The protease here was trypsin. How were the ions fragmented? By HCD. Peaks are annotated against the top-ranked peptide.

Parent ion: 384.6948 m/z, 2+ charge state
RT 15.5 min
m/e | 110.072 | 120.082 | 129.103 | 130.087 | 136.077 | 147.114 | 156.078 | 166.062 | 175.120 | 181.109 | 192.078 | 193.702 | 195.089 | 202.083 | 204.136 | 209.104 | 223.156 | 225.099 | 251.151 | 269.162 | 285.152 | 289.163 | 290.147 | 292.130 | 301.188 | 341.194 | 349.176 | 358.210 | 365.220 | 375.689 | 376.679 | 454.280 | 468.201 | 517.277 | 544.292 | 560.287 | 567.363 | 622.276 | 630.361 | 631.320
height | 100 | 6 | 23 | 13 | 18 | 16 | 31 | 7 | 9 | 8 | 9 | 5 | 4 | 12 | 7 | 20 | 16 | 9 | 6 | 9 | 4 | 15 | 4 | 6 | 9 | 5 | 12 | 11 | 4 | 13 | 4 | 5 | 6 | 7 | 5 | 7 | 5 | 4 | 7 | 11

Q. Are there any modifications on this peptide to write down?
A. No, nothing to report.

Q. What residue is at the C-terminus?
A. Lysine, written K.

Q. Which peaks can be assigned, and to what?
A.
mz,ion
147.114,y1
204.136,y2
301.188,y3
358.210,y4
544.292,y5
631.320,y6
225.099,b2
468.201,b4
622.276,b6
129.103,y1-18
130.087,y1-17
375.689,parent-18^2
110.072,immonium H

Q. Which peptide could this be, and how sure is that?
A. HSWGPGK (0.99)

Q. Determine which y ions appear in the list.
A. y1, y2, y3, y4, y5 and y6.

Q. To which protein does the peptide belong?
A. A-kinase anchor protein 13 (AKAP13, Q12802), residues 1564 to 1570.